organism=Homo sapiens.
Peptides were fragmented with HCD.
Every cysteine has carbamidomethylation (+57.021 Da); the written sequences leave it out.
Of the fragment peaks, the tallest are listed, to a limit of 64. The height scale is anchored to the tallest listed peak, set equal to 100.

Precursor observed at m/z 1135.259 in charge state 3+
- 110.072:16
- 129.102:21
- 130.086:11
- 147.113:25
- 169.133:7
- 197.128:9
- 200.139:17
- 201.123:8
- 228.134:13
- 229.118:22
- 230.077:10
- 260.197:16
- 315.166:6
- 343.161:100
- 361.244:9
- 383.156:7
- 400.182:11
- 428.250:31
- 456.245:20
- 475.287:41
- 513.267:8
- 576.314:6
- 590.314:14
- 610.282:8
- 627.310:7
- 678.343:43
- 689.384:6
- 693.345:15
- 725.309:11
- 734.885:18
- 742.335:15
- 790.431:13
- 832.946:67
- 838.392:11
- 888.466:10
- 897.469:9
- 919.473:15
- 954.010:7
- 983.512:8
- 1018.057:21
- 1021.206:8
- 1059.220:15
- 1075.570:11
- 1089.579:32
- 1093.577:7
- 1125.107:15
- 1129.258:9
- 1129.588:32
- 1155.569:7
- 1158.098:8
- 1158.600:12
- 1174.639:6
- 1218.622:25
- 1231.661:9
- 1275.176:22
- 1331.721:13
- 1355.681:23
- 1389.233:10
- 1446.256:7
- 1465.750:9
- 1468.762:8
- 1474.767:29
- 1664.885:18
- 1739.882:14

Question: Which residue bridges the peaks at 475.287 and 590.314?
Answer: Gap of 115.027 observed, consistent with residue mass 115.027 for aspartate (D).

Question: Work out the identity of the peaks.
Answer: 147.113 [y1 +K], 260.197 [y2 +L], 361.244 [y3 +T], 475.287 [y4 +N], 590.314 [y5 +D], 689.384 [y6 +V], 790.431 [y7 +T], 919.473 [y8 +E], 1089.579 [y10 +GL], 1218.622 [y11 +E], 1355.681 [y12 +H], 678.343 [y12^2+], 1468.762 [y13 +L], 734.885 [y13^2+], 1664.885 [y15 +PV], 832.946 [y15^2+], 897.469 [y16^2+ +E], 954.010 [y17^2+ +L], 1018.057 [y18^2+ +K], 1075.570 [y19^2+ +D], 1125.107 [y20^2+ +V], 1174.639 [y21^2+ +V], 1231.661 [y22^2+ +N], 1275.176 [y23^2+ +S], 1331.721 [y24^2+ +L], 1389.233 [y25^2+ +D], 1446.256 [y26^2+ +N], 1474.767 [y27^2+ +G], 1021.206 [y28^3+ +L], 1059.220 [y29^3+ +N], 229.118 [b2 +LD], 343.161 [b3 +N], 456.245 [b4 +L], 513.267 [b5 +G], 627.310 [b6 +N], 742.335 [b7 +D], 1155.569 [b11], 1739.882 [b16], 1093.577 [b20^2+], 1158.098 [b21^2+ +E], 129.102 [y1-H2O], 130.086 [y1-NH3], 888.466 [y16-H2O^2+], 1465.750 [y27-H2O^2+], 610.282 [b6-NH3], 725.309 [b7-NH3], 838.392 [b8-NH3], 201.123 [a2], 315.166 [a3], 428.250 [a4], 1129.258 [precursor-H2O^3+], 1129.588 [precursor-NH3^3+], 169.133 [int(PV-CO)], 197.128 [int(PV)], 200.139 [int(NL-CO)], 228.134 [int(NL)], 230.077 [int(DN)], 400.182 [int(DNLG)], 576.314 [int(PVLHE)], 110.072 [Imm-H], 1158.600 [b21^2+ M+1]

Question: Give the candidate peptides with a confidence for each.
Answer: LDNLGNDLSNVVDKLEPVLHEGLETVDNTLK
Estimated confidence: almost certain, 99%
Lower-ranked matches: none found